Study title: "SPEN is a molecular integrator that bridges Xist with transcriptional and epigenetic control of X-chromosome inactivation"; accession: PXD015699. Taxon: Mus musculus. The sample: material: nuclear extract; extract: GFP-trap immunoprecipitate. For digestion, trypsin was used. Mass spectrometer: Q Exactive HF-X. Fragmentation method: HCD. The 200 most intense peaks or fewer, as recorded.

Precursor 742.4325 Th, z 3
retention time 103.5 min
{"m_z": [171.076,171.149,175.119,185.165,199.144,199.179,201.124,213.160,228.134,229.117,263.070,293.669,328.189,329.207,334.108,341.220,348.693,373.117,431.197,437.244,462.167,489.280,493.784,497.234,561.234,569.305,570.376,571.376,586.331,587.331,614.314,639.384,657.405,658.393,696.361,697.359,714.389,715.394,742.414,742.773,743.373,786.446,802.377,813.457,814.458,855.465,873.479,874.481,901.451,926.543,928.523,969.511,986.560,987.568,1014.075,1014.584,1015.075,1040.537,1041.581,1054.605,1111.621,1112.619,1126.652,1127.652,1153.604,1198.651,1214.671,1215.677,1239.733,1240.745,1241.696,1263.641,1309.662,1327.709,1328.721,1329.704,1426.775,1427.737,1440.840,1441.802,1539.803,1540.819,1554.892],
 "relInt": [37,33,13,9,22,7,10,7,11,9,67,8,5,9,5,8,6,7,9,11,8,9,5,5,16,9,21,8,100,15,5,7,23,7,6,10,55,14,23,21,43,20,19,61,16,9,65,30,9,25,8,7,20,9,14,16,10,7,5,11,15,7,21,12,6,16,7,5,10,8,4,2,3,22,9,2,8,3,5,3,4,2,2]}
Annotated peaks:
  175.119 y1 +R
  570.376 y5
  657.405 y6 +S
  329.207 y6++
  786.446 y7 +E
  873.479 y8 +S
  437.244 y8++
  986.560 y9 +I
  493.784 y9++
  1214.671 y11 +DL
  1440.840 y13 +IL
  1014.075 y18++
  199.144 b2 +VV
  328.189 b3 +E
  431.197 b4 +C
  1126.652 b10
  1239.733 b11 +L
  639.384 y6-H2O
  855.465 y8-H2O
  1054.605 y19-H2O++
  171.149 a2
  571.376 y5 isotope
  874.481 y8 isotope
  987.568 y9 isotope
  1014.584 y18++ isotope
  1127.652 b10 isotope
  1215.677 y11 isotope
  1240.745 b11 isotope
Candidates, best first:
1) VVECIKIILDLISESPIKGR (prob. 0.90)
Modified residues: none; Chemical formula: C100H177N25O29S; Calculated mass: 2224.2865 Da; Error: -4.9 ppm; Intensity explained: 34%; Cleavages seen: 12 of 19; Protein's organism: Mus musculus; Neutral mass: 2224.276 Da; Residues the ladder does not order: I5-I7, P16-G19